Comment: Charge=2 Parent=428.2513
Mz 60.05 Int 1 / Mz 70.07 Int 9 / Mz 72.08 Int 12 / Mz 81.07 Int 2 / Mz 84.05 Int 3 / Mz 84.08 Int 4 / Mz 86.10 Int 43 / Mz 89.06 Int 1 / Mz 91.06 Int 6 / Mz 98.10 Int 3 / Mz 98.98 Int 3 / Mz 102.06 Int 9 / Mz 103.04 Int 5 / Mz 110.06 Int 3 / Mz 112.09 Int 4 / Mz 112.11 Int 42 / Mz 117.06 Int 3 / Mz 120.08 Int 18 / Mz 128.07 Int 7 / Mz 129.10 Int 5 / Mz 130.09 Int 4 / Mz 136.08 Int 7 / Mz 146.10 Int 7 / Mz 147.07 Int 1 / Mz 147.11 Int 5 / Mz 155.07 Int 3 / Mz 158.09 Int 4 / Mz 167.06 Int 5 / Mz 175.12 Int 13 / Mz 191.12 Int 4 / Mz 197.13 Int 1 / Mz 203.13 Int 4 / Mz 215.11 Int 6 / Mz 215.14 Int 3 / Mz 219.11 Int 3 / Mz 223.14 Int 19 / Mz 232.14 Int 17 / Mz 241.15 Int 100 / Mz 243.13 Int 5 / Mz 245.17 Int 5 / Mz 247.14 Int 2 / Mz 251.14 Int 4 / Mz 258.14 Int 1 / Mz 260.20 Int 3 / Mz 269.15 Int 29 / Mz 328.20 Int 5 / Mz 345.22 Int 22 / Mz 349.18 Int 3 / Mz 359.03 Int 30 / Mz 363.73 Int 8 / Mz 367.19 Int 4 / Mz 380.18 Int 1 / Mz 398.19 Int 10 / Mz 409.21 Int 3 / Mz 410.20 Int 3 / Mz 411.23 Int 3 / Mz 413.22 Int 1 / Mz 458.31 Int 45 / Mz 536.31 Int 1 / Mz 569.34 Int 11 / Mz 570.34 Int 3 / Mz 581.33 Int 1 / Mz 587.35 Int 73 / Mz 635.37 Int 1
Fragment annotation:
a2+ 241.15
y5+ 587.35
y4+ 458.31
imm(L/I) 86.10
b2+ 269.15
y3+ 345.22
y2+ 232.14
y1+ 175.12
y5-H2O+ 569.34
b3+ 398.19
imm(E) 102.06
a1+ 128.07
y2-NH3+ 215.11
int. LE 243.13
y3-NH3+ 328.20
y1-NH3+ 158.09
imm(R-NH3) 112.09
b2-H2O+ 251.14
imm(E-H2O) 84.05
int. LE-CO 215.14
b3-H2O+ 380.18
Sequences that fit:
1) [Delta:H(2)C(2)]-ELELLGR [75%]
2) something unlisted [25%]

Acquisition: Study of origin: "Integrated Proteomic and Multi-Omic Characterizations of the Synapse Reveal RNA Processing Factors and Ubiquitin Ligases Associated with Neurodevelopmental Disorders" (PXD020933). Species in the dataset: Homo sapiens and Mus musculus. Conditions of this sample: strain: hiPSC-derived induced neurons; material: induced neurons; time: 3 weeks; extract: postsynaptic density fraction. Digestion: trypsin. The spectra come from Q Exactive, and fragmentation was by HCD.